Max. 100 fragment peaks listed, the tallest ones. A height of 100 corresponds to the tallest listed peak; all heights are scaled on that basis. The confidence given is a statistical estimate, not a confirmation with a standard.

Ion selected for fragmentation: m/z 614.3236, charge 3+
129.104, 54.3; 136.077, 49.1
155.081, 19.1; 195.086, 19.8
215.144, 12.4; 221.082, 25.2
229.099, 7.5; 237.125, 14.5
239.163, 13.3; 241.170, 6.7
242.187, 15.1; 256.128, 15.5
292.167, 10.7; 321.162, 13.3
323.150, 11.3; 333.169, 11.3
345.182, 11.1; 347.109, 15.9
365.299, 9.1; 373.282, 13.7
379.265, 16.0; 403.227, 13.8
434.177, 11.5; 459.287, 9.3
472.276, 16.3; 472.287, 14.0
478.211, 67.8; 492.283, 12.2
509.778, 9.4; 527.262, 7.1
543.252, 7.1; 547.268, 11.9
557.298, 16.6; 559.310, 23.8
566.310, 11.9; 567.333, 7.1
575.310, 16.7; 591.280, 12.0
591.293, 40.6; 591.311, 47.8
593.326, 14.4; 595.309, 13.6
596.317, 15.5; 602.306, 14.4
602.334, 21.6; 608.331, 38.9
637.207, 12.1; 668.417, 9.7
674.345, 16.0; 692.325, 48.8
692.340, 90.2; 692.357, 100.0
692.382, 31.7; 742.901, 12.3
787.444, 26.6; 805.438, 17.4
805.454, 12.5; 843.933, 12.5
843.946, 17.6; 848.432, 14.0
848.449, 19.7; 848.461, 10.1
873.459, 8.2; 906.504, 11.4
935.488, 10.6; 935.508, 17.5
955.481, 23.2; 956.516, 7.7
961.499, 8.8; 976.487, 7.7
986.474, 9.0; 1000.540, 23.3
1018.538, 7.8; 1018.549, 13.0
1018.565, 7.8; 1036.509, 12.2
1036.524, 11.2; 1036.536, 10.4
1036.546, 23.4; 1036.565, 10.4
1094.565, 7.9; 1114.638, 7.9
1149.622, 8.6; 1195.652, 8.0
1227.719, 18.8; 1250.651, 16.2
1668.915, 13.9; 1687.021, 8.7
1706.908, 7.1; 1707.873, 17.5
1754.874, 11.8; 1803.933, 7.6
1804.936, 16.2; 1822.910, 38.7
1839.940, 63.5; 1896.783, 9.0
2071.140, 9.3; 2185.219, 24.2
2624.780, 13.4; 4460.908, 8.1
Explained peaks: y4 = 478.211, y5 = 591.293, y6 = 692.340, y7 = 805.438, y10 = 1094.565, y13(2+) = 742.901, y15(2+) = 843.946, b2 = 155.081, b3 = 256.128, b8 = 848.449, b9 = 935.488, b10 = 1036.536, b11 = 1149.622, b11(2+) = 575.310, b12 = 1250.651, y6-H2O = 674.345, y9-NH3 = 976.487, b10-H2O = 1018.538, b11-H2O(2+) = 566.310, parent-H2O(3+) = 608.331, int TIKE = 472.276, int TYKV = 492.283, int PTTYK = 591.311, Y immonium = 136.077
Best candidate: GPTTYKVTSTLTIKESD
Match confidence: confident, 99%
Formula: C80H133N19O30
Precursor error: +1.3 ppm
Backbone bonds with an ion: 10 of 16
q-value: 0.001
Measured neutral mass: 1839.949 Da
Residues whose order the peaks leave open: G1-P2, Y5-V7, K14-D17

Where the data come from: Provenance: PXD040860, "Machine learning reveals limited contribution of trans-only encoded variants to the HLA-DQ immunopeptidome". Sample source (organism): Homo sapiens. Conditions of this sample: run type: fraction series; strain: IHW09093; material: HLA-homozygous B lymphoblastoid cells; medium: RPMI with 15% fetal bovine serum and sodium pyruvate; extract: HLA-DQ-bound peptides (SPVL3 antibody affinity eluate); fraction: RP-HPLC fraction 23. The peptides were not produced by a protease digestion step. Data acquired on TripleTOF 5600.